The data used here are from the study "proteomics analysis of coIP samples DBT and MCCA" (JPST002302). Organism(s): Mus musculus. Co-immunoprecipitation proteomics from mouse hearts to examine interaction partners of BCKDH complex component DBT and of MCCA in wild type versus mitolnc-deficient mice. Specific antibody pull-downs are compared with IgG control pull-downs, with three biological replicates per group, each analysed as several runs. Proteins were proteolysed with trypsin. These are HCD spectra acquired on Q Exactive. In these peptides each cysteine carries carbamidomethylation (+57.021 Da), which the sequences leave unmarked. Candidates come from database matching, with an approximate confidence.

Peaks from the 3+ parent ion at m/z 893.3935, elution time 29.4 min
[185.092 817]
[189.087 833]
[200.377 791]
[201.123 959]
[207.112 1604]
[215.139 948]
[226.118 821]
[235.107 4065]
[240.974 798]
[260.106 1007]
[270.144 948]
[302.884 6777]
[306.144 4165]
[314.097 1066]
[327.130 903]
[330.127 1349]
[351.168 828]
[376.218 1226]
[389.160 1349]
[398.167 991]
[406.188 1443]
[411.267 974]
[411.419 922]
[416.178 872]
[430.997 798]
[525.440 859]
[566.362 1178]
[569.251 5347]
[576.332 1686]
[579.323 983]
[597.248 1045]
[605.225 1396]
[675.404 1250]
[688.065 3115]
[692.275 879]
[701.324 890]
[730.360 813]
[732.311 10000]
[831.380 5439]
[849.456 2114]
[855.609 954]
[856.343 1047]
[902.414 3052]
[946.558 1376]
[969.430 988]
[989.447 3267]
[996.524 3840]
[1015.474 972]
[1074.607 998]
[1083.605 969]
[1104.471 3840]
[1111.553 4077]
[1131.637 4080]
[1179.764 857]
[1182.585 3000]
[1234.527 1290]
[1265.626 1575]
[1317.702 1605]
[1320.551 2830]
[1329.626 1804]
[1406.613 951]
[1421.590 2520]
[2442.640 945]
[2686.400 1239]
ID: SSSTAYMQLSSLTSEDSAVYYCAR picked at isotope +1, probability 0.65 / SSSTAYMELSSLTSEDSAVYYCAR, probability 0.25
Another sequence also explains some of the peaks.
Peak identities, taking the likeliest candidate:
389.160 y3-NH3
406.188 y3
416.178 b5-H2O
569.251 y4
597.248 b6
732.311 y5
831.380 y6
856.343 b8
902.414 y7
969.430 b9
989.447 y8
1104.471 y9
1320.551 y11
1421.590 y12